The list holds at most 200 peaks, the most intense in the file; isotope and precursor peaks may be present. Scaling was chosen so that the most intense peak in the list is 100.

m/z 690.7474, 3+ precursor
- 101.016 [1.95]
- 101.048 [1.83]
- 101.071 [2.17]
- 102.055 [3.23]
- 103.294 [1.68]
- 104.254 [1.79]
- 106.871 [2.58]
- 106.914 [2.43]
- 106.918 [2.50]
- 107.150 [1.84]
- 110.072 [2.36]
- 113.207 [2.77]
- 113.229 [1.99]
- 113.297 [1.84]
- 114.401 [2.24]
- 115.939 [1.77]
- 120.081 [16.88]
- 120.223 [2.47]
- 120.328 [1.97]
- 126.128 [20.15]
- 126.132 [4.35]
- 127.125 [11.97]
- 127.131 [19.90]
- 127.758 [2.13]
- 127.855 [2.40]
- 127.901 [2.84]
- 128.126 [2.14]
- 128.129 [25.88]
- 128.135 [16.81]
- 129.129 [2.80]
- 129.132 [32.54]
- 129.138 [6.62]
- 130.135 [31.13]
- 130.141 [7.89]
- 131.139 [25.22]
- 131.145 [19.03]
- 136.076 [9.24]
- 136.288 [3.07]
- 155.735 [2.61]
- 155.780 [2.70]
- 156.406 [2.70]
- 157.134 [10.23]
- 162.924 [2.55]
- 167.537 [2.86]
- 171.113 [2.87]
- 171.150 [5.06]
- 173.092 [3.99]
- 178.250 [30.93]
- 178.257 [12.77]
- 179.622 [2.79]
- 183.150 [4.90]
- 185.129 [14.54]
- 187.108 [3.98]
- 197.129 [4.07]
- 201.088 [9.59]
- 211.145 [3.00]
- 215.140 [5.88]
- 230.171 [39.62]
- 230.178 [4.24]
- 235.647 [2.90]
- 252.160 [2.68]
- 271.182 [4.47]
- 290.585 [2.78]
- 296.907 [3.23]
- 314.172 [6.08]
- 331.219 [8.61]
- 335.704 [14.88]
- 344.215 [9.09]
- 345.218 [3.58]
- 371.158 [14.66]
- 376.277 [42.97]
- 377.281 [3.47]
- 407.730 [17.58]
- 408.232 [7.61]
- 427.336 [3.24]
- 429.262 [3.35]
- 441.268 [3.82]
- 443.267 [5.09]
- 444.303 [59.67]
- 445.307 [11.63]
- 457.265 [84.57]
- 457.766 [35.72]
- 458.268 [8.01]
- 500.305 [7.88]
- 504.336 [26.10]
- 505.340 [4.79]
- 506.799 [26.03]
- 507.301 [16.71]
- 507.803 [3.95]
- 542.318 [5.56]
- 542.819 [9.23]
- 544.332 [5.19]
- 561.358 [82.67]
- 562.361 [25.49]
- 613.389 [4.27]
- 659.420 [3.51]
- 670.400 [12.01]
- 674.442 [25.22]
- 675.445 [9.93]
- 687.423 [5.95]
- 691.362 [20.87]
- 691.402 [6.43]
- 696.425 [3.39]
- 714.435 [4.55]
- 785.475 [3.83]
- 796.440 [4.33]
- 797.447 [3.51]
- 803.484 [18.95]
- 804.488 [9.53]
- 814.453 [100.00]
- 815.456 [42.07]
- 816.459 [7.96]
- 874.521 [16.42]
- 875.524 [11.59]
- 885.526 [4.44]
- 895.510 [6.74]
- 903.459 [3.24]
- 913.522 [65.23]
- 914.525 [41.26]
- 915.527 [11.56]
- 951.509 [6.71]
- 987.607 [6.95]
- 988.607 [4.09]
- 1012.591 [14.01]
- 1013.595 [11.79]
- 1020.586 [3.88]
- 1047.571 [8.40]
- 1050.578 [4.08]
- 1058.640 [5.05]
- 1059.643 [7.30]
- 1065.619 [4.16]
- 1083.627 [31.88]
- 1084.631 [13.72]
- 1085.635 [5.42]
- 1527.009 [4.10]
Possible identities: no reliable match
Neutral mass: 2069.220 Da

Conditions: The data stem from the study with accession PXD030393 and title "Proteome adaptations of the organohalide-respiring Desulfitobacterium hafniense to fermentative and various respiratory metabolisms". This sample is of Desulfitobacterium hafniense DCB-2 origin. Sample details: strain: DCB-2; material: cells; extract: OFF-Gel peptide fraction; fraction: 02. The protease used was trypsin. Spectra were acquired by HCD fragmentation; the instrument was Orbitrap Fusion Lumos.